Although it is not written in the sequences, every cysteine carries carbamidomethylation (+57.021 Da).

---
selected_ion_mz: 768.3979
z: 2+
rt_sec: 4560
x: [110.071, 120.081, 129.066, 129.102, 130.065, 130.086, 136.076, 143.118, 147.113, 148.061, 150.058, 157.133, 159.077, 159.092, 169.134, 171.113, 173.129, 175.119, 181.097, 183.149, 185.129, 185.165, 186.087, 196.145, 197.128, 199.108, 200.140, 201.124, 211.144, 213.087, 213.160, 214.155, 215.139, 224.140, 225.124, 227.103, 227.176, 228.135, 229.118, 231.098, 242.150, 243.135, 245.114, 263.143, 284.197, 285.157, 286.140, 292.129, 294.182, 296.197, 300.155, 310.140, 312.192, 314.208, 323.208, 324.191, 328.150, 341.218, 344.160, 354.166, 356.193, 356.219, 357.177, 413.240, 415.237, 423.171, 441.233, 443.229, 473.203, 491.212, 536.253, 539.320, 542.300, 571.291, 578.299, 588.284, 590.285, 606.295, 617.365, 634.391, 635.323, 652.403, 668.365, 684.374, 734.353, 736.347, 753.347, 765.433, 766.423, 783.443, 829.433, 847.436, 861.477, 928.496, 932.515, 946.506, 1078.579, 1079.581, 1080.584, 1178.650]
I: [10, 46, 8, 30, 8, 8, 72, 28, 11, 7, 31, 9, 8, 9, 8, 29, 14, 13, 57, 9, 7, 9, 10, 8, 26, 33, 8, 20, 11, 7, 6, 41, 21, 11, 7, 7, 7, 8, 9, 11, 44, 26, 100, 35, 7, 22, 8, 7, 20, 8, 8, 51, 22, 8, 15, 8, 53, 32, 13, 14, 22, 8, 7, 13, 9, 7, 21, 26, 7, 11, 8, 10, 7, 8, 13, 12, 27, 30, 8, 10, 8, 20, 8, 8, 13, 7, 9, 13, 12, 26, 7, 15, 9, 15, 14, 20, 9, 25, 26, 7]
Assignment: QIVPTIMYPTEIM
Assignment confidence: high
Next best: none found
Mods: none
Elemental formula: C70H114N14O20S2
Calculated mass: 1534.7775 Da
Mass error: +2.4 ppm
Precursor neutral mass: 1534.781 Da
Specificity: one end was not made by the enzyme
Order not shown by the fragments: Q1-I2, P4-T5, P9-E11
Fragment assignments: 136.076 is immonium Y, 150.058 is y1, 214.155 is a2, 224.140 is b2-H2O, 225.124 is b2-NH3, 242.150 is b2, 263.143 is y2, 294.182 is PTI-H2O internal, 310.140 is PTE-H2O internal, 312.192 is PTI internal, 323.208 is b3-H2O, 324.191 is b3-NH3, 328.150 is PTE internal, 341.218 is b3, 441.233 is PTEI internal, 443.229 is PTIM internal, 491.212 is YPTE internal, 539.320 is b5, 590.285 is y5, 606.295 is PTIMY internal, 634.391 is b6-H2O, 652.403 is b6, 753.347 is y6, 765.433 is b7-H2O, 766.423 is b7-NH3, 783.443 is b7, 928.496 is b8-H2O, 946.506 is b8

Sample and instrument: The proteins had been digested by trypsin. How were the spectra acquired? On Orbitrap Exploris 480, using HCD.